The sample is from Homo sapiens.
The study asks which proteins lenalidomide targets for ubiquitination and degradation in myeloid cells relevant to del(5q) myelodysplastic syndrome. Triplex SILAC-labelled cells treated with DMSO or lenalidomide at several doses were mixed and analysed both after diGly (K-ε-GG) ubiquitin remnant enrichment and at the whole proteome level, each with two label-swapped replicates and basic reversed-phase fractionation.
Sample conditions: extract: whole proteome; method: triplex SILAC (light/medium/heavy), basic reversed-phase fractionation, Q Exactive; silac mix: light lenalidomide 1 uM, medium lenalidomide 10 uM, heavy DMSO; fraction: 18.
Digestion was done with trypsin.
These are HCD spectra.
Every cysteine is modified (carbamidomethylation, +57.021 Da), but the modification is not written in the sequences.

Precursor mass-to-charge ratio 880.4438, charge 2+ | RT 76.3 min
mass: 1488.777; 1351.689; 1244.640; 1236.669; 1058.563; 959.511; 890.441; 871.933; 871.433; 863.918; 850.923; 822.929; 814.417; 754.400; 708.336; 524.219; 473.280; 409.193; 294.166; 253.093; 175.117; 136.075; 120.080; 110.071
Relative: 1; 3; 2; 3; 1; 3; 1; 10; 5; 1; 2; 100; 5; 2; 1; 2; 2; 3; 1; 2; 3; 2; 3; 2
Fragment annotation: 175.117 y(1), 473.280 y(5), 1236.669 y(11), 1351.689 y(12), 754.400 y(13)^2, 822.929 y(14)^2, 253.093 b(2), 409.193 b(3), 524.219 b(4), 708.336 b(12)^2, 814.417 y(14)-NH3^2, 871.433 precursor-H2O^2, 871.933 precursor-NH3^2, 294.166 internal HR, 110.071 imm. H, 120.080 imm. F
Top hit: DHRDNLEFFLAGIGR 99%
Precursor mass error: -4.0 ppm
Intensity explained: 92%
Protein's organism: Homo sapiens